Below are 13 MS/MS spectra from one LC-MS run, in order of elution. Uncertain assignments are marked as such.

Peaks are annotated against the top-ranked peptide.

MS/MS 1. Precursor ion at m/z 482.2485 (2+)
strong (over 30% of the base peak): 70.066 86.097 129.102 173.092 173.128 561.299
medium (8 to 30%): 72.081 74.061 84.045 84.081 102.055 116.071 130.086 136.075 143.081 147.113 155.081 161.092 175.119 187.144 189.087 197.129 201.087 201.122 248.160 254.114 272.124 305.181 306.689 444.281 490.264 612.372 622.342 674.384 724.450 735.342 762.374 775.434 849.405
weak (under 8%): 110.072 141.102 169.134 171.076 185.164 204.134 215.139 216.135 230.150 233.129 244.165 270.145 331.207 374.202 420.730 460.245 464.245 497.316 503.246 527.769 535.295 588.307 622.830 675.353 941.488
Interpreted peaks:
175.119	y1 +R
331.207	y3 +GV
460.245	y4 +E
588.307	y5 +Q
675.353	y6 +S
762.374	y7 +S
849.405	y8 +S
201.122	b2 +LS
503.246	b5 +SSQ
270.145	b3-H2O
173.128	a2
72.081	immonium V
84.045	immonium E-H2O
86.097	immonium L/I
102.055	immonium E
What it could be: {"LSSSQEGVR isolated at M+1": "95%"}
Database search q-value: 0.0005

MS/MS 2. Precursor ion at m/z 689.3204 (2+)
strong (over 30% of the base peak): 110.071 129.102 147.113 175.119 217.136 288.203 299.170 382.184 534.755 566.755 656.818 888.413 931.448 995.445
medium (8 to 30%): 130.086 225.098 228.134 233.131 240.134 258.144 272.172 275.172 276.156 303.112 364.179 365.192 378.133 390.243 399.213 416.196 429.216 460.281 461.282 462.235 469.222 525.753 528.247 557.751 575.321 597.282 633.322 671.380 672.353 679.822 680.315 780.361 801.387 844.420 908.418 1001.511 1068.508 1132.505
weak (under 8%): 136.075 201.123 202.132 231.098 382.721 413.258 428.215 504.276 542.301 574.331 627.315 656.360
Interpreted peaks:
175.119	y1 +R
288.203	y2 +I
504.276	y4 +SE
633.322	y5 +E
780.361	y6 +M(ox)
908.418	y7 +Q
995.445	y8 +S
1132.505	y9 +H
566.755	y9++
469.222	b4
597.282	b5 +Q
844.420	y7-CH4SO
931.448	y8-CH4SO
1068.508	y9-CH4SO
534.755	y9-CH4SO++
557.751	y9-H2O++
364.179	b3-H2O
680.315	b6-CH4SO
217.136	a2
656.818	parent-CH4SO++
679.822	parent-H2O++
225.098	internal-HS
110.071	immonium H
What it could be: {"MIHSQM(ox)ESEIR isolated at M+1": "99%"}
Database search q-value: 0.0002

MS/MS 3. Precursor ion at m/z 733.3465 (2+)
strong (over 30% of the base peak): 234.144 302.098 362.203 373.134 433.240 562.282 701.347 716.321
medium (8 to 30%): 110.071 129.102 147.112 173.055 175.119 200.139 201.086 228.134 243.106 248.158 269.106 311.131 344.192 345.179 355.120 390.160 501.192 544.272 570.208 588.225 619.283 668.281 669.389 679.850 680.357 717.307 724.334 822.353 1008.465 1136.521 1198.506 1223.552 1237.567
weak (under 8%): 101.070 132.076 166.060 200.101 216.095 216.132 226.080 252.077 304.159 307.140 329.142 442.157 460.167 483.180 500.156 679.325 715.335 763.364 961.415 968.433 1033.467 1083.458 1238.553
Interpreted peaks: no assignments
What it could be: none found

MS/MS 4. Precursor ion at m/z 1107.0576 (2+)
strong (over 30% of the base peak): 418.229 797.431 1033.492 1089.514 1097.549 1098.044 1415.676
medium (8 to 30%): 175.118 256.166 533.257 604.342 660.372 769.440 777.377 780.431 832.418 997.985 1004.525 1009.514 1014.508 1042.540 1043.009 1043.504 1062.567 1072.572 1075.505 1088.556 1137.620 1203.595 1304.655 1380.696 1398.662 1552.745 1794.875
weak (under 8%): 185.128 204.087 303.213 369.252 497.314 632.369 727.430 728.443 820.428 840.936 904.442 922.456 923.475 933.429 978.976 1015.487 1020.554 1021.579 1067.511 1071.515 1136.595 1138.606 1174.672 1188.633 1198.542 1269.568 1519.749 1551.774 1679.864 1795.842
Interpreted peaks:
418.229	y4
533.257	y5 +D
832.418	y8 +GNK
1075.505	y10 +NE
1203.595	y11 +K
1415.676	y13 +PD
1552.745	y14 +H
978.976	y17++ +LQY
1014.508	y18++ +A
185.128	b2 +AL
256.166	b3 +A
369.252	b4 +L
497.314	b5 +Q
660.372	b6 +Y
797.431	b7 +H
1009.514	b9 +PD
1137.620	b10 +K
1380.696	b12 +NE
1551.774	b14 +GN
1679.864	b15 +K
1794.875	b16 +D
997.985	b18++ +AE
1033.492	b19++ +A
1398.662	y13-NH3
769.440	a7
1097.549	parent-H2O++
1098.044	parent-NH3++
What it could be: {"ALALQYHPDKNEGNKDAEAK isolated at M+1": "99%"}
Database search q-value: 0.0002

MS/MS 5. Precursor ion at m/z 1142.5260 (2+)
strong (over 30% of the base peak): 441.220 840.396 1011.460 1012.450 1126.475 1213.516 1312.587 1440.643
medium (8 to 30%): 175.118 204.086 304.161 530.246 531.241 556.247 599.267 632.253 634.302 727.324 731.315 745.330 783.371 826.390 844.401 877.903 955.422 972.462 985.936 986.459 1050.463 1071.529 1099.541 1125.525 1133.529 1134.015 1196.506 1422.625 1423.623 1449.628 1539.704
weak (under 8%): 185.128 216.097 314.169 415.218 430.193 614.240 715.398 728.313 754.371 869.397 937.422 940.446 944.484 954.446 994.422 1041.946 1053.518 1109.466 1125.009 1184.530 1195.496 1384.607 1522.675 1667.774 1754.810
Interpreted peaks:
175.118	y1 +R
304.161	y2 +E
441.220	y3 +H
556.247	y4 +D
783.371	y6 +NI
840.396	y7 +G
955.422	y8 +N(deam)
1012.450	y9 +G
1126.475	y10 +N
1213.516	y11 +S
1312.587	y12 +V
1440.643	y13 +Q
1539.704	y14 +V
1667.774	y15 +Q
1754.810	y16 +S
877.903	y16++
985.936	y18++ +TD
1050.463	y19++ +E
185.128	b2 +IA
314.169	b3 +E
415.218	b4 +T
530.246	b5 +D
745.330	b7 +SQ
844.401	b8 +V
972.462	b9 +Q
1071.529	b10 +V
1109.466	y10-NH3
1195.496	y11-H2O
1422.625	y13-H2O
1423.623	y13-NH3
1522.675	y14-NH3
869.397	y16-NH3++
1041.946	y19-NH3++
599.267	b6-H2O
727.324	b7-H2O
728.313	b7-NH3
826.390	b8-H2O
954.446	b9-H2O
1053.518	b10-H2O
1133.529	parent-H2O++
1134.015	parent-NH3++
216.097	internal-SQ
430.193	internal-DSQV
1196.506	y11-H2O 13C
What it could be: {"IAETDSQVQVSNGN(deam)GNIDHER": "55%", "IAETDSQVQVSN(deam)GNGNIDHER": "40%"}

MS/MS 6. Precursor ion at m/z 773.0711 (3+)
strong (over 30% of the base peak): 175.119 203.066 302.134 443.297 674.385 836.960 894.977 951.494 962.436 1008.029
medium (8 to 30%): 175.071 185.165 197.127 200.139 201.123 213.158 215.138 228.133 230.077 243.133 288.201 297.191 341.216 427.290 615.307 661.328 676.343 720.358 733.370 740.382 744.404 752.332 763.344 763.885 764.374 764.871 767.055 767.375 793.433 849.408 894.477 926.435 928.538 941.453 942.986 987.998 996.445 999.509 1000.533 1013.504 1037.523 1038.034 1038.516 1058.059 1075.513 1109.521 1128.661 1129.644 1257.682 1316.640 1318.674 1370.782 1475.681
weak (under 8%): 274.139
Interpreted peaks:
443.297	y4
928.538	y8
1128.661	y10 +SI
1257.682	y11 +E
1370.782	y12 +L
793.433	y14++ +SQ
836.960	y15++ +S
894.477	y16++ +D
951.494	y17++ +N
1008.029	y18++ +I
203.066	b2 +SD
302.134	b3 +V
942.986	y17-NH3++
999.509	y18-NH3++
175.071	a2
274.139	a3
767.055	parent-NH3+++
185.165	internal-VI-CO
200.139	internal-AK
201.123	internal-SI
213.158	internal-VI
215.138	internal-LE-CO
228.133	internal-IN
230.077	internal-ND
243.133	internal-LE
297.191	internal-PAK
894.977	y16++ 13C
What it could be: {"SDVINDSSQLESIDEKLPAKK isolated at M+1": "98%"}
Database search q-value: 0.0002

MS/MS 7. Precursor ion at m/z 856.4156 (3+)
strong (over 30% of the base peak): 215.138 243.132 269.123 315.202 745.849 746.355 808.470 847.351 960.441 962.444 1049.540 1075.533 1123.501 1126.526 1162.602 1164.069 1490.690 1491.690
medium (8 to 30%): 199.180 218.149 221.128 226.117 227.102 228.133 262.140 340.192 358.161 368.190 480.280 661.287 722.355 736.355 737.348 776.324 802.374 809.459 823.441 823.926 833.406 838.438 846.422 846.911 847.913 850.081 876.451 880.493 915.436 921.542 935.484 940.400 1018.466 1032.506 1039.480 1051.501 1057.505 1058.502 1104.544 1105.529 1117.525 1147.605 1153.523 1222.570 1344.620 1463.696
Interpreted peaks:
262.140	y2 +DK
661.287	y5 +HFD
776.324	y6 +D
847.351	y7 +A
960.441	y8 +L
1123.501	y9 +Y
1222.570	y10 +V
1490.690	y13 +PGN
745.849	y13++
915.436	y16++ +PEL
1104.544	y19++ +YKS
243.132	b2 +IE
358.161	b3 +D
736.355	b6 +YKS
833.406	b7 +P
962.444	b8 +E
1075.533	b9 +L
737.348	y13-NH3++
1153.523	y20-NH3++
1057.505	b9-H2O
1058.502	b9-NH3
215.138	a2
850.081	parent-NH3+++
227.102	internal-PE
269.123	internal-PGN
368.190	internal-PGNV
746.355	y13++ 13C
1491.690	y13 13C
What it could be: {"IEDYKSPELPGNVYLADHFDDK isolated at M+2": "99%"}
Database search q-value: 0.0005

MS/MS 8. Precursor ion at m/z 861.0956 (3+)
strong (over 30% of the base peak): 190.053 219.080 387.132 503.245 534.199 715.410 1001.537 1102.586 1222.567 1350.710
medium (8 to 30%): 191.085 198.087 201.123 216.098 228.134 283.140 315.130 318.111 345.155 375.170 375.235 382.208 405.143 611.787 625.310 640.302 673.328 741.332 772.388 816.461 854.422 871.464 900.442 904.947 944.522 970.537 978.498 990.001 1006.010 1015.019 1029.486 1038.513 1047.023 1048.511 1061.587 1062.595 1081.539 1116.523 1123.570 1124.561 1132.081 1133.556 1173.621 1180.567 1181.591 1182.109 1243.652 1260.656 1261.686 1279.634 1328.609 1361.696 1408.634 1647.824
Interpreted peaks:
503.245	y5
640.302	y6 +H
854.422	y16++
904.947	y17++ +T
990.001	y19++ +GI
1047.023	y20++ +N
1132.081	y22++ +GI
219.080	b2 +SM
375.170	b4 +VG
978.498	y9-NH3
1038.513	y20-NH3++
1123.570	y22-NH3++
191.085	a2
What it could be: {"SMVGINGITYAGNHGLEILHPDGSK isolated at M+1": "80%", "SMVGIN(deam)GITYAGNHGLEILHPDGSK": "10%"}

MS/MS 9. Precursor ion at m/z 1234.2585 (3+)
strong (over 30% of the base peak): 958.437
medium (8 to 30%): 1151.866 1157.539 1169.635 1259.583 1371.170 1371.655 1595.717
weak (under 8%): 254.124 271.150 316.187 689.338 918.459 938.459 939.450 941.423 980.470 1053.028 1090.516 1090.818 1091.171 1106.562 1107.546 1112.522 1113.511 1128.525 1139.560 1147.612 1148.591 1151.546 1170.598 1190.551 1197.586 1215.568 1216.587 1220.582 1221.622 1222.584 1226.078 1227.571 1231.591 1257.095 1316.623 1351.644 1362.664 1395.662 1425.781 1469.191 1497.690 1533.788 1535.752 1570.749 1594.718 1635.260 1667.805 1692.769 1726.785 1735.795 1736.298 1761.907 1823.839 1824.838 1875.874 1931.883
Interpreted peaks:
316.187	y3 +SPI
1497.690	y13
1594.718	y14 +P
1823.839	y16 +TK
1090.516	y19++ +IKD
1220.582	y21++ +PY
1371.170	y24++ +PGF
271.150	b2 +NR
689.338	b6
958.437	b9 +PGD
1112.522	b11 +PG
1259.583	b12 +F
1875.874	b17
938.459	b17++
1053.028	b19++ +TK
1351.644	b24++
1570.749	b28++
1635.260	b29++ +E
1735.795	b31++ +NS
1362.664	y24-NH3++
254.124	b2-NH3
941.423	b9-NH3
980.470	b18-NH3++
1226.078	b22-NH3++
1726.785	b31-H2O++
1231.591	a12
1227.571	parent-H2O+++
1595.717	y14 13C
1736.298	b31++ 13C
1824.838	y16 13C
What it could be: {"NRPASYPGDPGFPYIKDTKPHEYASFGFENSPI isolated at M+2": "70%", "NRPASYPGDPGFPYIKDTKPHEYASFGFEN(deam)SPI isolated at M+1": "20%"}

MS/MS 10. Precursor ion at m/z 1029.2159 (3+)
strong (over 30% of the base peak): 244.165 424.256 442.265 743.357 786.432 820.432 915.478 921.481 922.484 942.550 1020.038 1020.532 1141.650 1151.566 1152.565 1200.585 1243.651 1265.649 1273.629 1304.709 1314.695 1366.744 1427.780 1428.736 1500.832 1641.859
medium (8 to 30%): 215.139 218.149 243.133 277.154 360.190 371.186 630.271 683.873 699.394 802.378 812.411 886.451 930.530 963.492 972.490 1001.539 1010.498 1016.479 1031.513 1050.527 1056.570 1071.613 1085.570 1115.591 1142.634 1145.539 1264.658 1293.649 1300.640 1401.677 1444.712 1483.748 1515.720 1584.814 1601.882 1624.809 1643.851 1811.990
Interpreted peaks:
244.165	y2 +PK
442.265	y4 +PT
699.394	y7 +GSI
786.432	y8 +S
1141.650	y11 +ILE
1304.709	y12 +Y
1500.832	y14 +PV
1601.882	y15 +T
1811.990	y17 +PI
243.133	b2 +IE
371.186	b3 +Q
915.478	b8
1145.539	b10 +DD
1273.629	b11 +K
1483.748	b13 +PI
1584.814	b14 +T
972.490	b17++ +PVY
1085.570	b19++ +IL
1265.649	b23++
424.256	y4-H2O
963.492	b17-H2O++
1020.038	b18-H2O++
1020.532	b18-NH3++
215.139	a2
277.154	internal-YI
360.190	internal-PVY
What it could be: {"IEQTKTDVDDKPITPVYILESGSIPTPK isolated at M+1": "99%"}
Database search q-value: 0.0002

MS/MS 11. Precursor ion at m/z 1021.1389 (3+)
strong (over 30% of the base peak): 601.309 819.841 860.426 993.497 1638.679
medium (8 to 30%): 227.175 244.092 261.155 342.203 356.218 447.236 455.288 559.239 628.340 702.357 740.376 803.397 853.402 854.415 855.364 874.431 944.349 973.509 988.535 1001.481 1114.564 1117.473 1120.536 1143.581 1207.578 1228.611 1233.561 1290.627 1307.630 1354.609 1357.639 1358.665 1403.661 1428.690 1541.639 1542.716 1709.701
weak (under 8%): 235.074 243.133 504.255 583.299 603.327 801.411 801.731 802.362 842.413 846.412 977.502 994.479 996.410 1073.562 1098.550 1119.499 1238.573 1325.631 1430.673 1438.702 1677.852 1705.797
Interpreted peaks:
944.349	y8
1541.639	y13
1638.679	y14 +P
819.841	y14++
1709.701	y15 +A
855.364	y15++
227.175	b2 +IL
356.218	b3 +E
455.288	b4 +V
What it could be: {"ILEVLYATEDGFAPPEEIEGEDHEDDK isolated at M+1": "90%"}
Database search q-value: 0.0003

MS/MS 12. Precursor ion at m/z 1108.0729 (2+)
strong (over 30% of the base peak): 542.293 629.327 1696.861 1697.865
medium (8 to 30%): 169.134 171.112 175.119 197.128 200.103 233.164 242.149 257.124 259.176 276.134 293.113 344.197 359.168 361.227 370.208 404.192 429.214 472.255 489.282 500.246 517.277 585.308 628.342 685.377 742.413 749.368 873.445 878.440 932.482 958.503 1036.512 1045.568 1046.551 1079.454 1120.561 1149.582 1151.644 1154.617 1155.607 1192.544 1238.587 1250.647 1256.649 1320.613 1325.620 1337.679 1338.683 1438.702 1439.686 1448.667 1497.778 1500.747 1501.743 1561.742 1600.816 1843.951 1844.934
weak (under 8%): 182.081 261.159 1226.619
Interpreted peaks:
542.293	y5
629.327	y6 +S
742.413	y7 +L
873.445	y8 +M
1036.512	y9 +Y
1250.647	y11 +TI
1337.679	y12 +S
1500.747	y13 +Y
1696.861	y15 +PV
1843.951	y16 +F
171.112	b2 +LG
242.149	b3 +A
370.208	b4 +Q
517.277	b5 +F
500.246	b5-NH3
489.282	a5
257.124	internal-GAQ
344.197	internal-FPV
404.192	internal-GAQF
429.214	internal-MLSP
472.255	internal-QFPV
1338.683	y12 13C
1501.743	y13 13C
1697.865	y15 13C
What it could be: {"LGAQFPVYSTIYMLSPNSPK isolated at M+2": "99%"}
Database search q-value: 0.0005

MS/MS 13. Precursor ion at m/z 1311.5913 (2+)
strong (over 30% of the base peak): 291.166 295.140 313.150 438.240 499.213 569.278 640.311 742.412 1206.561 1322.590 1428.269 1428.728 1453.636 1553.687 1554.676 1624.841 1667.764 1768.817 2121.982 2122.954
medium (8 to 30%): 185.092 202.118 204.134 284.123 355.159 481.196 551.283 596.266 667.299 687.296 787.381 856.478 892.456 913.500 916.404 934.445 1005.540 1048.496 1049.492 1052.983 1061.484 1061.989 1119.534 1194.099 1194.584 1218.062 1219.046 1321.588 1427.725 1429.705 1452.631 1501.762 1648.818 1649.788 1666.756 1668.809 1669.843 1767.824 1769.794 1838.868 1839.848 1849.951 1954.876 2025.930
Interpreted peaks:
204.134	y2 +GK
291.166	y3 +S
438.240	y4 +F
569.278	y5 +M
640.311	y6 +A
787.381	y7 +F
934.445	y8 +F
1048.496	y9 +N
1119.534	y10 +A
1206.561	y11 +S
1321.588	y12 +D
1452.631	y13 +M
1553.687	y14 +T
1666.756	y15 +L
1767.824	y16 +T
1838.868	y17 +A
2121.982	y20 +PAD
1061.484	y20++
284.123	b3 +GEP
499.213	b5 +SQ
596.266	b6 +P
667.299	b7 +A
1052.983	y20-NH3++
481.196	b5-H2O
1049.492	b11-H2O
1554.676	b16-H2O
185.092	internal-PS
295.140	internal-PSQ-H2O
313.150	internal-PSQ
355.159	internal-PADA
1061.989	y20++ 13C
1322.590	y12 13C
1453.636	y13 13C
1667.764	y15 13C
1768.817	y16 13C
What it could be: {"GEPSQPADATLTMDSANFFAMFSGK isolated at M+2": "99%"}
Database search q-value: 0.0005

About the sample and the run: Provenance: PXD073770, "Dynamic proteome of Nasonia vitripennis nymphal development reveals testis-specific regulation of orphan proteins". Derived from Nasonia vitripennis. Peptides were produced with trypsin as the protease. Instrument of acquisition: Q Exactive HF.